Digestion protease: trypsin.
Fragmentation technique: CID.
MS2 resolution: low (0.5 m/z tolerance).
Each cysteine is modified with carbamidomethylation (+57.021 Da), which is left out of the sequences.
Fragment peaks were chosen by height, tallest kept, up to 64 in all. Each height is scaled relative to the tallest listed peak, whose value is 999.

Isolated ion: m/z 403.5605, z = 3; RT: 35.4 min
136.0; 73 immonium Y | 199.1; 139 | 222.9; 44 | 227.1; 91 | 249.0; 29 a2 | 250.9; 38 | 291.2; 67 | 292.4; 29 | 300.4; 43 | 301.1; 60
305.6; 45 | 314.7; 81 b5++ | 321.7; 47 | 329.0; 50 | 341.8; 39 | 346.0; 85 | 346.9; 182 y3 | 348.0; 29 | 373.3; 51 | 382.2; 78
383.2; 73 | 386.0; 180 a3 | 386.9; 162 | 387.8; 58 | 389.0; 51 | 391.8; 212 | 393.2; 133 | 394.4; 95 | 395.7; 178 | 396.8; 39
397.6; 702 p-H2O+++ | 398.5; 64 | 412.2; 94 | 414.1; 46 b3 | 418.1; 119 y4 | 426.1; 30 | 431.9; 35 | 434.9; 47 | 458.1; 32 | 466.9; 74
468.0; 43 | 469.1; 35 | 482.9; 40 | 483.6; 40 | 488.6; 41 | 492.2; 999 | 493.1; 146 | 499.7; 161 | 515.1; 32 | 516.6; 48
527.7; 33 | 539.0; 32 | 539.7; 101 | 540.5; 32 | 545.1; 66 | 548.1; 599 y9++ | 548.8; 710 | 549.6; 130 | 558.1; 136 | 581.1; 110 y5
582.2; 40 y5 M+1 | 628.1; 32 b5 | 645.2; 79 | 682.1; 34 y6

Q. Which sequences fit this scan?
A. IYHLTYATVK, probability 98%